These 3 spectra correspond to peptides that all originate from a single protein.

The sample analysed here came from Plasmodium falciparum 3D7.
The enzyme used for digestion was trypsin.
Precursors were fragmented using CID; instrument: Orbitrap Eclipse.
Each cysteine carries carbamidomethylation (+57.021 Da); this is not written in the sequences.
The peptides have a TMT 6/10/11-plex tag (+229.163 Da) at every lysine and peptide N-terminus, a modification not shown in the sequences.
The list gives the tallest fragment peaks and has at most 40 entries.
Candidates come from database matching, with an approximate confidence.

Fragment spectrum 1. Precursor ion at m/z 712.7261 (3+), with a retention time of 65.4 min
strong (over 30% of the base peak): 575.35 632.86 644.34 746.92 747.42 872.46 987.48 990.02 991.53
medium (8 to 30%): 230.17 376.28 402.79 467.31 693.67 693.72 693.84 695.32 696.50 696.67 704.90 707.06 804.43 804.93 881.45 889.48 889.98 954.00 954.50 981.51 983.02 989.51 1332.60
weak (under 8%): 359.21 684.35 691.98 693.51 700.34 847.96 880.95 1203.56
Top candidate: EGLDIDDSEEAKK (confident)
Identified fragments: 230.17 whole tag, 359.21 b(1), 376.28 y(1), 402.79 y(3)++, 467.31 y(4)++, 575.35 y(6)++, 632.86 y(7)++, 644.34 b(4), 707.06 precursor-NH3+++, 746.92 y(9)++, 747.42 y(9)++ M+1, 804.43 y(10)++, 804.93 y(10)++ M+1, 872.46 b(6), 880.95 b(12)++, 881.45 b(12)++ M+1, 889.48 y(12)++, 889.98 y(12)++ M+1, 987.48 b(7), 1203.56 b(9), 1332.60 b(10)

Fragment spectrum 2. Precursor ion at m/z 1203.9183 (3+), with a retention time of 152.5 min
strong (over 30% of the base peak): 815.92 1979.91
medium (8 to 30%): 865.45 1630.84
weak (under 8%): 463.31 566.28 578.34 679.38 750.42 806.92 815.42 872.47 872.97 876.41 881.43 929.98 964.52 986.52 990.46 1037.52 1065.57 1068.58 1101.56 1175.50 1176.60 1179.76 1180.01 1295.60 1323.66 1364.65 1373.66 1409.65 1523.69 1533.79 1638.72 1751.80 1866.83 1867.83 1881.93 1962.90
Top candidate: LGLS[Phospho]IDEEENNDIDLPPLEETVDATDSK (confident)
Identified fragments: 463.31 y(2), 566.28 internal-PPLEE, 578.34 y(3), 679.38 y(4), 750.42 y(5), 806.92 y(13)-H2O++, 815.92 y(13)++, 865.45 y(6), 872.47 y(14)++, 872.97 y(14)++ M+1, 929.98 y(15)++, 964.52 y(7), 986.52 y(16)++, 1037.52 b(7), 1065.57 y(8), 1068.58 b(8)-H3PO4, 1176.60 y(9)-H2O, 1295.60 b(9), 1323.66 y(10), 1409.65 b(10), 1523.69 b(11), 1533.79 y(12), 1630.84 y(13), 1638.72 b(12), 1751.80 b(13), 1866.83 b(14), 1867.83 b(14) M+1, 1881.93 b(15)-H3PO4, 1962.90 b(15)-NH3, 1979.91 b(15)

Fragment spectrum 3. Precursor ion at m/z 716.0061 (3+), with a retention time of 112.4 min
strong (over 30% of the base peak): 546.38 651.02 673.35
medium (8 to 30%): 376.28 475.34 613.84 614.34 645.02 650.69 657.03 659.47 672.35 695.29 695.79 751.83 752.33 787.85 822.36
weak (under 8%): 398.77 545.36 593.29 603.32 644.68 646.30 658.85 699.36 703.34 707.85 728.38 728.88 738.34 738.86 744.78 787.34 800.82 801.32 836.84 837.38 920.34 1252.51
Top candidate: S[Phospho]LT[Phospho]NDWEDHLAVK (confident)
Identified fragments: 376.28 y(1), 398.77 y(5)++, 475.34 y(2), 546.38 y(3), 593.29 b(3)-H3PO4, 613.84 y(8)++, 614.34 y(8)++ M+1, 659.47 y(4), 695.29 b(9)-H3PO4++, 695.79 b(9)-H3PO4++ M+1, 728.38 y(10)++, 751.83 b(10)-H3PO4++, 752.33 b(10)-H3PO4++ M+1, 787.34 b(11)-H3PO4++, 787.85 b(11)-H3PO4++ M+1, 800.82 b(10)++, 801.32 b(10)++ M+1, 822.36 b(5)-H3PO4, 920.34 b(5), 1252.51 b(8)-H3PO4

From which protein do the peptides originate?
Heat shock protein 90 (PF3D7_0708400, Q8IC05).

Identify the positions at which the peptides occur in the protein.
SLTNDWEDHLAVK (334-346), EGLDIDDSEEAKK (566-578), LGLSIDEEENNDIDLPPLEETVDATDSK (713-740).

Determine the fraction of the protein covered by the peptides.
A total of 54 of 745 residues (7%).